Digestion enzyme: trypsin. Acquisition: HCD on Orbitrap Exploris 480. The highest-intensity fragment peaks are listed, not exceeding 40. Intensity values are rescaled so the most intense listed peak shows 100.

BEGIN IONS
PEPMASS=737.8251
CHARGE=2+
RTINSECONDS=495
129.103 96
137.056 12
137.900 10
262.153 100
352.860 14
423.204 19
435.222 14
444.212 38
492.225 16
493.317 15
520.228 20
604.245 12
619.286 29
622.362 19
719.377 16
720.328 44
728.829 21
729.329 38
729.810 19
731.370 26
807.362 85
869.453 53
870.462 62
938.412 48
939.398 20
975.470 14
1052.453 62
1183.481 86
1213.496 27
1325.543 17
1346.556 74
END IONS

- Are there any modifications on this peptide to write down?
  The answer is no.

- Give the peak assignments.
  262.153 is y2+; 619.286 is y6+; 720.328 is y7+; 807.362 is y8+; 938.412 is y9+; 1052.453 is y10+; 1183.481 is y11+; 1346.556 is y12+; 423.204 is b3+; 1213.496 is b11+; 520.228 is b4-NH3+; 728.829 is p-H2O++; 729.329 is p-NH3++

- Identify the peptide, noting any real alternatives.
  KYMNMSTGQGDSR - 99%

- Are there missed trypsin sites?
  Yes, 1; the enzyme did not cut after K1.